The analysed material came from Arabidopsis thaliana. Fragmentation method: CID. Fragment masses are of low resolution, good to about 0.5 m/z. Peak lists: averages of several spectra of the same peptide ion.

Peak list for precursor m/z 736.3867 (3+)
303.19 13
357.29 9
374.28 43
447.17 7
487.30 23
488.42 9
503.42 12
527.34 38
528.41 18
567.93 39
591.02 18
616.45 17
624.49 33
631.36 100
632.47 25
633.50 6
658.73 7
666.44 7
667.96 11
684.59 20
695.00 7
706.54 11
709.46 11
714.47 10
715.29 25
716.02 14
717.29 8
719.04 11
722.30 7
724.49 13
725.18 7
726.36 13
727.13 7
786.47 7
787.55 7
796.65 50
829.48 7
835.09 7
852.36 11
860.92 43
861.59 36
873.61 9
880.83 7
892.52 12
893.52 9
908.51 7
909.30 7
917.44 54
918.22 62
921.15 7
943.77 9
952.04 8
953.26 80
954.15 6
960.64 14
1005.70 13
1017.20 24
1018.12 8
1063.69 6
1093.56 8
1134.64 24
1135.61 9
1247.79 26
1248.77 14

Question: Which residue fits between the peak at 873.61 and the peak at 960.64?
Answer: Delta = 87.03; match: serine (S) (residue mass 87.03).

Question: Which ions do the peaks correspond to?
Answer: 303.19: y2; 374.28: y3; 487.30: y4; 616.45: y5; 873.61: y7; 960.64: y8; 892.52: b6; 1005.70: b7; 503.42: b7²⁺; 1134.64: b8; 567.93: b8²⁺; 1247.79: b9; 624.49: b9²⁺; 667.96: b10²⁺; 796.65: b12²⁺; 860.92: b13²⁺; 917.44: b14²⁺; 953.26: b15²⁺; 1017.20: b16²⁺; 357.29: y3-NH3; 488.42: y4+i; 1135.61: b8+i; 1248.77: b9+i

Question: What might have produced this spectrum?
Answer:
1. [+304.2054]-SDGTQVLEISQEELAQR, 0.99